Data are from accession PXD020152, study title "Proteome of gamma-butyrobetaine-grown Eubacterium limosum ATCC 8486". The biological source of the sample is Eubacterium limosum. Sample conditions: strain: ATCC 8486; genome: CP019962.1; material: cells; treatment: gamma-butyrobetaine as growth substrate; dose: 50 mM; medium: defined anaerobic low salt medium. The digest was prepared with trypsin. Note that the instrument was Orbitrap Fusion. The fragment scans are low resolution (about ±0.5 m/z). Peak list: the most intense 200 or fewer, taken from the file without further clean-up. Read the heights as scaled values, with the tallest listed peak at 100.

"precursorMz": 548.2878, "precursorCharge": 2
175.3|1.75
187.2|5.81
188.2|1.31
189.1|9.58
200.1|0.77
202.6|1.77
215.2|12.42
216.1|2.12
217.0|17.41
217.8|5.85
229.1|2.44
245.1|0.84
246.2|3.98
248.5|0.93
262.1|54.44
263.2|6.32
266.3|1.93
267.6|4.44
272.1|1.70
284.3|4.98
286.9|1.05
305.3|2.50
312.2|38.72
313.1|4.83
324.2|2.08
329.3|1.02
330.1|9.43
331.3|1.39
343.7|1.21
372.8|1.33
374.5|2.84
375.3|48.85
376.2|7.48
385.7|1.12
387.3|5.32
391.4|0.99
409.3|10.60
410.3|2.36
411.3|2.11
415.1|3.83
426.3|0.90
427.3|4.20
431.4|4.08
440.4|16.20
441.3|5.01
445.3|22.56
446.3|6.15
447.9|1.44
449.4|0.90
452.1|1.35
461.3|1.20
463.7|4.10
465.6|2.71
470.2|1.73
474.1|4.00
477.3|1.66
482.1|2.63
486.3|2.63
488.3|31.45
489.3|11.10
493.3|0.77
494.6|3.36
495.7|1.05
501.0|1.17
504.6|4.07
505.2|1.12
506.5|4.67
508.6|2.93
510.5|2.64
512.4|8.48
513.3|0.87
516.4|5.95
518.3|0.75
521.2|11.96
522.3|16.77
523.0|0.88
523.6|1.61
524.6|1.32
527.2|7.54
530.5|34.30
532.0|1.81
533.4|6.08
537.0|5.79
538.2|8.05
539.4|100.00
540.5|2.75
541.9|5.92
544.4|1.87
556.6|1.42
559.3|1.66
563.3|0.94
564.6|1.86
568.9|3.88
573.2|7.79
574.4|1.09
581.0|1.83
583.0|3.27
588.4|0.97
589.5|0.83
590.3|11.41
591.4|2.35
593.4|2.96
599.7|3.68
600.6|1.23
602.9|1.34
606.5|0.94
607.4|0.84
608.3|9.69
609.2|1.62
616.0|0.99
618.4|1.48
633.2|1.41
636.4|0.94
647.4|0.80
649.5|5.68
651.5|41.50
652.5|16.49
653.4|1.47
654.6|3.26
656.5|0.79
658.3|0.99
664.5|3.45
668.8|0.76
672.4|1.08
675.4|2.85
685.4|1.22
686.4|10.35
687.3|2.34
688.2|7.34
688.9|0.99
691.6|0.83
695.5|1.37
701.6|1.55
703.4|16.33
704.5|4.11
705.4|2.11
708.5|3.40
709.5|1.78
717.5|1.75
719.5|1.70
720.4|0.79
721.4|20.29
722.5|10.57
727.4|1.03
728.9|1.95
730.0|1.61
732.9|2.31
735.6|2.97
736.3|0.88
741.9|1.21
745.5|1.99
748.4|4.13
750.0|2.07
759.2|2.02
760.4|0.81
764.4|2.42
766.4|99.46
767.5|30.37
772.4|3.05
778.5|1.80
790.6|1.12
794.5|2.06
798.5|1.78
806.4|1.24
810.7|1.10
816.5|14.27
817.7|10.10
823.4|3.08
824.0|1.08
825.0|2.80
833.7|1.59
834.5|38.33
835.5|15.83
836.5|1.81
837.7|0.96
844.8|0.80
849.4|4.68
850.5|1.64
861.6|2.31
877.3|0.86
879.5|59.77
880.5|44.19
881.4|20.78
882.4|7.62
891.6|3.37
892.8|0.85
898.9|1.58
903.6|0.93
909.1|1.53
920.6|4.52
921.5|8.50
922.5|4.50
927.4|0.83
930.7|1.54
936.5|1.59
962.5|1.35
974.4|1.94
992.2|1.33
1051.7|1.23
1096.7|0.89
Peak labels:
262.1: y2+
375.3: y3+
488.3: y4+
651.5: y5+
766.4: y6+
879.5: y7+
440.4: y7++
217.0: b2+
330.1: b3+
445.3: b4+
608.3: b5+
721.4: b6+
834.5: b7+
921.5: b8+
748.4: y6-H2O+
312.2: b3-H2O+
590.3: b5-H2O+
703.4: b6-H2O+
816.5: b7-H2O+
189.1: a2+
539.4: precursor-H2O++
376.2: y3+ iso1
446.3: b4+ iso1
489.3: y4+ iso1
591.4: b5-H2O+ iso1
609.2: b5+ iso1
652.5: y5+ iso1
704.5: b6-H2O+ iso1
722.5: b6+ iso1
767.5: y6+ iso1
835.5: b7+ iso1
922.5: b8+ iso1
Candidates, best first:
- DTIDYLLSR (confidence 0.99)
Monoisotopic mass: 1094.5608 Da | Precursor error: +0.2 ppm | Explained intensity: 59% | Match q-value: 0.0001 | Neutral mass: 1094.561 Da | Residues whose order the peaks leave open: D1-T2